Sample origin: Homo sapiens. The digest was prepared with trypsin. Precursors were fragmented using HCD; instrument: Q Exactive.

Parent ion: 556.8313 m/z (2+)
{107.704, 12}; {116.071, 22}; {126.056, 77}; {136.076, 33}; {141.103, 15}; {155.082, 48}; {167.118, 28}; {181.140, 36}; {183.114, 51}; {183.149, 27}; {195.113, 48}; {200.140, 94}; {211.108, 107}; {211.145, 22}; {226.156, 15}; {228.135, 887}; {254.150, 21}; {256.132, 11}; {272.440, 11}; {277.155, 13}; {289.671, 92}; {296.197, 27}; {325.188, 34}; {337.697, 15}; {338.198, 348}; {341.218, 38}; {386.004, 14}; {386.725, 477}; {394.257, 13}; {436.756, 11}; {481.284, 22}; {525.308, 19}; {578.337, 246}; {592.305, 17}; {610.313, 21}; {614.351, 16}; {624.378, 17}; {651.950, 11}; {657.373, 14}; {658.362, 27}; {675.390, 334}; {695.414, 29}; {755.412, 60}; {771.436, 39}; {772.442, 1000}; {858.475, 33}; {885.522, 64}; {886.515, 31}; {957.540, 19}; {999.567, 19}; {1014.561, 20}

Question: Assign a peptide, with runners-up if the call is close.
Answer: INIPPPSVNR(+6) (confidence 0.99)

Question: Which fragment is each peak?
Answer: 772.442 -> y7; 228.135 -> b2; 386.725 -> y7++; 338.198 -> y6++; 675.390 -> y6; 578.337 -> y5; 211.108 -> b2-NH3; 200.140 -> a2; 289.671 -> y5++; 885.522 -> y8; 755.412 -> y7-NH3; 195.113 -> internal-PP; 341.218 -> b3; 181.140 -> y1; 325.188 -> internal-NIP; 167.118 -> internal-PP-CO; 658.362 -> y6-NH3; 183.149 -> internal-IP-CO; 481.284 -> y4; 211.145 -> internal-IP; 999.567 -> y9; 657.373 -> y6-H2O

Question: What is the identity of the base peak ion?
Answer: Peak at m/z 772.442, assigned y7: the last 7 residues (PPPSVNR), charge 1+.

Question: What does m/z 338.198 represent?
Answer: The m/z 338.198 peak is y6++, meaning the last 6 residues (PPSVNR), charge 2+.

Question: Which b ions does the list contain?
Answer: b2 and b3.

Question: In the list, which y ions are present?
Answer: y1, y4, y5, y6, y7, y8 and y9.